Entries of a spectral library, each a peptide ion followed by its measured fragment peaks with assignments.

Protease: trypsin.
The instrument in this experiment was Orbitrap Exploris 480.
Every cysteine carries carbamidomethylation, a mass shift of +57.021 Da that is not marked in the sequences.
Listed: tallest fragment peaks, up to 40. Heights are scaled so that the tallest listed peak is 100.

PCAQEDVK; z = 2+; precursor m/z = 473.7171
120.0808	22	?
129.1022	52	y1-H2O
130.0660	7	?
130.0861	29	y1-NH3
133.0431	7	imm C(cam)
136.0754	13	?
147.1128	63	y1
175.1191	8	?
200.1028	10	int(AQ)
226.7611	17	?
228.1710	8	y2-H2O
230.0960	39	a2
232.0739	6	int(CA)
238.1188	9	?
246.1810	79	y2
258.0898	50	b2
329.1264	18	b3
360.1324	9	int(CAQ)
361.2067	10	y3
373.1353	10	int(QED)
375.2351	6	?
402.2338	11	?
405.1583	6	?
444.1697	10	int(AQED)
457.1871	18	b4
490.2510	12	y4
530.3318	10	?
543.2405	5	?
586.2287	8	b5
601.2805	8	y5-NH3
604.2017	15	?
618.3071	9	y5
689.3455	63	y6
701.2546	59	b6
772.3290	5	?
832.3522	11	y7-NH3
849.3760	100	y7
851.3684	6	?
946.4282	70	prec
1131.5409	10	?
Estimated confidence: almost certain, 99%

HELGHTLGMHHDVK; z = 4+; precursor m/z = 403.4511
129.1021	61	y1-H2O
130.0863	40	y1-NH3
147.1127	56	y1
187.1440	20	?
203.0828	42	?
226.7417	10	?
226.7484	29	?
226.7612	23	?
226.7734	25	?
226.7804	13	?
239.1144	14	a2
246.1809	46	y2
253.0931	38	int(HD)
267.1081	18	b2
338.1645	19	b6²⁺
386.2032	8	?
423.2192	9	b8²⁺
437.2107	15	?
437.2141	11	b4
455.8735	10	b12³⁺
498.2610	19	?
498.2674	13	y4
546.2756	22	?
546.2783	37	a5
574.2773	49	b5
578.2168	14	?
629.3171	25	?
647.3281	14	?
657.3081	12	b6-H2O
678.3812	8	?
691.3026	10	?
823.3834	9	y7
827.4215	12	b8-H2O
845.4349	23	b8
911.4104	20	?
1095.5132	11	b10-H2O
1205.6068	8	?
1347.5972	100	b12-H2O
1592.7706	27	?
1592.7859	11	?
Estimated confidence: almost certain, 99%